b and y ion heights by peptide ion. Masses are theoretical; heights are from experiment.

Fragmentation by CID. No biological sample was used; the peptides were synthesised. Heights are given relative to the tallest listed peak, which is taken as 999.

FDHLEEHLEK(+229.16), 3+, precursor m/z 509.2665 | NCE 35
263.103|111 b2
309.705|222 y3^2
376.276|666 y1
378.234|389 y4^2
400.162|389 b3
442.756|999 y5^2
454.698|888 b7^2
505.318|666 y2
563.819|666 y7^2
618.402|666 y3
632.348|943 y8^2
642.288|444 b5
689.862|55 y9^2
771.331|111 b6
908.390|166 b7

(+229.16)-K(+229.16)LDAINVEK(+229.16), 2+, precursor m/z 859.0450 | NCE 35
376.276|250 y1
500.334|10 b5^2
505.318|150 y2
557.355|60 b6^2
587.428|250 b1
604.387|80 y3
606.889|40 b7^2
671.411|50 b8^2
700.512|100 b2
718.430|220 y4
815.539|999 b3
831.514|80 y5
886.576|110 b4
902.551|849 y6
999.660|160 b5
1017.578|170 y7
1113.703|140 b6
1130.662|230 y8
1212.772|130 b7
1341.814|260 b8

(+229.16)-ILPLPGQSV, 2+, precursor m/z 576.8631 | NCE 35
205.118|30 y2
343.254|20 b1
456.338|120 b2
487.251|999 y5
666.475|979 b4
697.388|120 y7
810.472|20 y8
820.549|20 b6
948.608|110 b7

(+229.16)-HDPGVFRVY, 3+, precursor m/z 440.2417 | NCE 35
182.081|30 y1
184.118|30 b1^2
241.632|170 b2^2
281.150|10 y2
290.158|150 b3^2
292.663|30 y4^2
318.669|410 b4^2
342.197|50 y5^2
367.229|130 b1
368.203|350 b5^2
370.708|30 y6^2
419.235|999 y7^2
476.748|20 y8^2
482.256|589 b2
519.788|40 b7^2
569.322|80 b8^2
584.319|569 y4
636.330|120 b4
683.388|130 y5
735.399|30 b5
740.409|110 y6
837.462|70 y7

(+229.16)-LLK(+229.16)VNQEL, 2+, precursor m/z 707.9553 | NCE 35
343.254|100 b1
456.338|180 b2
513.857|240 b5^2
577.887|380 b6^2
642.408|999 b7^2
813.596|90 b3
912.665|70 b4
959.572|140 y6
1026.708|60 b5
1072.656|180 y7

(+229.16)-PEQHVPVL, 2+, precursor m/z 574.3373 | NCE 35
231.170|10 y2
328.223|380 y3
361.195|80 b4^2
410.729|150 b5^2
427.292|30 y4
456.266|20 b2
459.256|50 b6^2
508.790|330 b7^2
564.350|20 y5
584.324|20 b3
721.383|80 b4
820.451|999 b5
821.452|360 y7

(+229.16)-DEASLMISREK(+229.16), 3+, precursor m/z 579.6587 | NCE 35
331.213|74 y3^2
345.197|407 b1
374.729|74 y4^2
376.276|666 y1
431.271|37 y5^2
474.240|296 b2
496.792|259 y6^2
505.318|740 y2
545.277|111 b3
553.334|259 y7^2
596.850|148 y8^2
616.829|481 b9^2
632.309|814 b4
681.350|370 b10^2
696.890|999 y10^2
745.393|777 b5
748.451|111 y4
861.536|74 y5
876.433|592 b6
989.518|148 b7
992.576|37 y6

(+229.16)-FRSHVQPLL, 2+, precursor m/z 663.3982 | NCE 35
245.186|40 y2
342.239|160 y3
377.239|10 b1
379.219|50 b4^2
428.753|130 b5^2
470.297|50 y4
492.782|979 b6^2
533.340|60 b2
541.309|270 b7^2
597.851|999 b8^2
620.372|20 b3
706.425|20 y6
757.431|90 b4
793.457|20 y7
856.499|220 b5
949.558|30 y8
984.558|649 b6

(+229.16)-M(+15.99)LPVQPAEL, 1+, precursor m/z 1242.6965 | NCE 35
377.206|50 b1
429.234|30 y4
490.290|190 b2
557.293|10 y5
587.342|10 b3
656.361|10 y6
686.411|180 b4
753.414|210 y7
814.469|999 b5
866.498|180 y8
911.522|40 b6
982.559|170 b7
1111.602|539 b8

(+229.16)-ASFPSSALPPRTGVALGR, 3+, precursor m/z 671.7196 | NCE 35
232.140|29 y2
301.207|174 b1
337.203|14 y7^2
345.224|43 y3
388.239|232 b2
415.254|43 y8^2
416.262|130 y4
463.780|43 y9^2
512.307|319 y10^2
515.330|43 y5
535.308|724 b3
568.849|87 y11^2
572.352|188 y6
604.367|43 y12^2
632.361|87 b4
647.883|159 y13^2
673.399|87 y7
691.399|87 y14^2
719.393|101 b5
721.404|72 b12^2
739.926|840 y15^2
749.914|43 b13^2
799.449|246 b14^2
806.425|232 b6
813.460|434 y16^2
829.500|29 y8
834.967|536 b15^2
856.976|999 y17^2
877.462|883 b7
891.509|376 b16^2
920.020|579 b17^2
926.553|101 y9
990.546|594 b8
1023.606|101 y10
1184.651|58 b10

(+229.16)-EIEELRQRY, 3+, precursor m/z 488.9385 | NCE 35
182.081|96 y1
338.182|164 y2
359.213|96 b1
368.217|192 y5^2
432.738|68 y6^2
466.241|342 y3
472.297|999 b2
500.287|452 b6^2
553.801|14 y8^2
564.317|739 b7^2
601.339|55 b3
622.342|192 y4
642.367|68 b8^2
730.382|82 b4
999.567|41 b6

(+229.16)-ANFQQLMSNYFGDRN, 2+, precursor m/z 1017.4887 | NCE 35
289.162|31 y2
301.207|41 b1
404.189|10 y3
415.250|143 b2
461.210|61 y4
562.319|112 b3
608.279|61 y5
608.774|20 y10^2
672.804|20 y11^2
690.377|245 b4
736.833|20 y12^2
771.342|133 y6
810.367|31 y13^2
818.436|449 b5
867.389|41 y14^2
885.385|224 y7
931.520|459 b6
951.462|999 b14^2
972.417|377 y8
1062.560|347 b7
1103.458|245 y9
1149.592|235 b8
1216.542|245 y10
1263.635|184 b9
1344.600|112 y11
1426.699|173 b10
1472.659|92 y12
1573.767|143 b11
1619.727|92 y13
1630.789|31 b12
1733.770|92 y14
1745.815|326 b13

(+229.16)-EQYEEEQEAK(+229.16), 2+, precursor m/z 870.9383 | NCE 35
359.213|337 b1
376.276|687 y1
447.313|774 y2
481.753|50 y6^2
487.271|487 b2
546.275|62 y7^2
576.355|200 y3
650.335|412 b3
691.836|125 y9^2
704.414|537 y4
779.377|999 b4
833.457|537 y5
908.420|387 b5
962.499|537 y6
1037.463|699 b6
1091.542|325 y7
1165.521|400 b7
1254.605|599 y8
1294.564|674 b8
1365.601|512 b9
1382.664|275 y9